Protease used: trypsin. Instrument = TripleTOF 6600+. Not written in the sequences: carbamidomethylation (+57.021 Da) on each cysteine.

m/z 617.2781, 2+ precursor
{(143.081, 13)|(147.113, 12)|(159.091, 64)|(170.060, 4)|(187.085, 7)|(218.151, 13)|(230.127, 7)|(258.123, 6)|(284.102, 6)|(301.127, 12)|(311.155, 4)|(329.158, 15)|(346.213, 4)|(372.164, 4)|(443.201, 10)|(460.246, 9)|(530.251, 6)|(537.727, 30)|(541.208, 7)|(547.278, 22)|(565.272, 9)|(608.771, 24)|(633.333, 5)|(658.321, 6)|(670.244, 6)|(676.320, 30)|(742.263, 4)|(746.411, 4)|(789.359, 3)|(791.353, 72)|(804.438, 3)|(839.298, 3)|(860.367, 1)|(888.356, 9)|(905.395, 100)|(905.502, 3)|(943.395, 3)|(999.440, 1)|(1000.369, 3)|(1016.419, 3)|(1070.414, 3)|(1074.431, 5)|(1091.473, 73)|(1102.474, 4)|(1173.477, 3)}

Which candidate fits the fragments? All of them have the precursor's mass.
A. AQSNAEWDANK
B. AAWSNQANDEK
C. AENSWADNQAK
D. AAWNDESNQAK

Candidate D. Matched b and y ions per candidate: 1 for A, 5 for B, 6 for C and 14 for D.

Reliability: 99%
What each peak is: y1 147.11, y2 218.15, y3 346.21, y4 460.25, y5 547.28, y6 676.32, y7 791.35, y8 905.40, y9 1091.47, b2 143.08, b3 329.16, b4 443.20, b8 888.36, b9 1016.42, y5-NH3 530.25, y6-H2O 658.32, y9-NH3 1074.43, y9-NH3^2 537.73, b3-H2O 311.16, b5-NH3 541.21, b6-NH3 670.24, b10-NH3 1070.41, prec-NH3^2 608.77, internal-AW-CO 230.13, internal-AW 258.12, internal-WN 301.13, internal-AWN 372.16, imm. W 159.09